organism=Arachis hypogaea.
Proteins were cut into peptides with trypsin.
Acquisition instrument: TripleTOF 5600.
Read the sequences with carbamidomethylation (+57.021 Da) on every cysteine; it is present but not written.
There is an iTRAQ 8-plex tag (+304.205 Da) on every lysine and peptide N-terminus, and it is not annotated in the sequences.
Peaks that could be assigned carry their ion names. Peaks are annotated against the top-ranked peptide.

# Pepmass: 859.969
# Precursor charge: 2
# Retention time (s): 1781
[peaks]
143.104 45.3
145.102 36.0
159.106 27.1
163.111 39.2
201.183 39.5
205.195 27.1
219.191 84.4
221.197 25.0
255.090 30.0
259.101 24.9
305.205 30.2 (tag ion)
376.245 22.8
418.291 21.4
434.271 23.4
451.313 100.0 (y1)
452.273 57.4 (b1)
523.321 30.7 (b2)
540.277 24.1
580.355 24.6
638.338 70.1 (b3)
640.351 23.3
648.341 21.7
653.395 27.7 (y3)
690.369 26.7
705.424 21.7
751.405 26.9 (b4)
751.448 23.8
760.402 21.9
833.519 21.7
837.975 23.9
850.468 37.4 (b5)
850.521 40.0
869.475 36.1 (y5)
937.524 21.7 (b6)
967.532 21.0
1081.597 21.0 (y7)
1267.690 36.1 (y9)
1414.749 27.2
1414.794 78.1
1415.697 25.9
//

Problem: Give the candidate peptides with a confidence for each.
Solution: FADLVSETTK
Certainty: secure

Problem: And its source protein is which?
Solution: BSD domain-containing protein (Ahy_B05g076862, A0A444Z417), residues 39 to 48; number of other genes with the same peptide: 1.

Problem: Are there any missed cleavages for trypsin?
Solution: None were missed.

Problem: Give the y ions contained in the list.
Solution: y1, y3, y5, y7 and y9.